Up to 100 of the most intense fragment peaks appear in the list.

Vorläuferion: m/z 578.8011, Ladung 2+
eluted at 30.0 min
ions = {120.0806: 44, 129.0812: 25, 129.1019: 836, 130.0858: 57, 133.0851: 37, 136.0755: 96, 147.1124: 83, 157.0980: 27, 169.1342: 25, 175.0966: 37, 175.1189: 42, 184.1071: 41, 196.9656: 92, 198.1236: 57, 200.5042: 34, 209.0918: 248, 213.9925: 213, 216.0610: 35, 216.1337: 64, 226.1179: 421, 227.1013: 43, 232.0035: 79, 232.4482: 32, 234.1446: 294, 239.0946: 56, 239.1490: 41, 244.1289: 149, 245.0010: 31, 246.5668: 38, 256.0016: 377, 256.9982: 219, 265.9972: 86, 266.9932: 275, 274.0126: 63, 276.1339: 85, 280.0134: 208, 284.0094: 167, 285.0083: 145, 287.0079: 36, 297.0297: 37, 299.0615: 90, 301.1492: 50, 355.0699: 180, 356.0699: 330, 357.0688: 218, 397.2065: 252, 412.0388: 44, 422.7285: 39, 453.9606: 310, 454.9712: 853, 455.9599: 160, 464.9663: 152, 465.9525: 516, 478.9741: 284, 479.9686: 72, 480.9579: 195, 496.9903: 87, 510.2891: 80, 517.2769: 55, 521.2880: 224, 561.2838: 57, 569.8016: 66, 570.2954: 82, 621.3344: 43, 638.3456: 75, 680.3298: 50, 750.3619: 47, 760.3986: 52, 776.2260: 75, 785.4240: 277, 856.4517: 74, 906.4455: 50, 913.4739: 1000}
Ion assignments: 147.1124 -> y1 +K | 234.1446 -> y2 +S | 397.2065 -> y3 +Y | 510.2891 -> y4 +L | 638.3456 -> y5 +Q | 785.4240 -> y6 +F | 856.4517 -> y7 +A | 913.4739 -> y8 +G | 521.2880 -> y9++ +K | 244.1289 -> b2 +DK | 301.1492 -> b3 +G | 760.3986 -> b7 | 129.1019 -> y1-H2O | 130.0858 -> y1-NH3 | 226.1179 -> b2-H2O | 227.1013 -> b2-NH3 | 216.1337 -> a2 | 569.8016 -> p-H2O++ | 570.2954 -> p-NH3++ | 276.1339 -> internal-GAF | 120.0806 -> Imm-F | 136.0755 -> Imm-Y
Top candidate: DKGAFQLYSK
Est. probability: 99%
Modifications: none | Mass error: -4.1 ppm | Intensity explained: 40% | Species: Homo sapiens | Order not shown by the fragments: none

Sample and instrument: organism=Homo sapiens. Frag. method: HCD.